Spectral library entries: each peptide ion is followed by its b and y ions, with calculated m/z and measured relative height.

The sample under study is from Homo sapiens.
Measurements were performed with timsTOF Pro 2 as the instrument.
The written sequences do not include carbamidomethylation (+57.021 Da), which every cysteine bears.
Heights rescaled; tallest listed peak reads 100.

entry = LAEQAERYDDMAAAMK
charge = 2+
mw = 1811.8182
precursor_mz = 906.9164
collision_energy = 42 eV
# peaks
278.153	33 (y2)
349.190	38 (y3)
420.228	31 (y4)
491.265	25 (y5)
622.305	100 (y6)
642.309	27 (b6)
798.410	11 (b7)
961.474	11 (b8)
1015.422	11 (y9)
1076.501	11 (b9)
1171.523	41 (y10)
1191.528	25 (b10)
1300.566	28 (y11)
1322.568	12 (b11)
1393.605	58 (b12)
1464.642	39 (b13)
1535.679	24 (b14)

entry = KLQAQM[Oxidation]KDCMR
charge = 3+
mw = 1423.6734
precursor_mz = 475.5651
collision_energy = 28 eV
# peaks
306.159	26 (y2)
370.245	65 (b3)
441.282	17 (b4)
466.190	100 (y3)
528.225	27 (y8^2+)
581.217	63 (y4)
592.254	29 (y9^2+)
709.312	15 (y5)
1055.443	77 (y8)

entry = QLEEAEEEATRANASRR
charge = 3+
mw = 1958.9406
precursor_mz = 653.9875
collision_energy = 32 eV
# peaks
242.150	37 (b2)
331.220	41 (y2)
489.289	34 (y4)
501.781	24 (y9^2+)
566.302	59 (y10^2+)
571.272	11 (b5)
630.824	100 (y11^2+)
695.345	52 (y12^2+)
730.864	62 (y13^2+)
795.385	45 (y14^2+)
859.906	51 (y15^2+)
893.422	58 (b16^2+)
916.448	10 (y16^2+)

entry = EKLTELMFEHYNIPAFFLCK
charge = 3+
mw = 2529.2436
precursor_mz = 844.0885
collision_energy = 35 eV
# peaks
307.143	57 (y2)
371.229	27 (b3)
420.228	37 (y3)
441.731	65 (y7^2+)
601.319	12 (b5)
705.355	38 (y11^2+)
711.342	57 (b11^2+)
714.403	13 (b6)
824.906	73 (b13^2+)
843.411	88 (y13^2+)
845.444	29 (b7)
882.454	43 (y7)
965.473	34 (y15^2+)
982.485	16 (b16^2+)
1029.994	27 (y16^2+)
1080.518	100 (y17^2+)
1137.060	59 (y18^2+)
1272.645	13 (y10)
1648.804	15 (b13)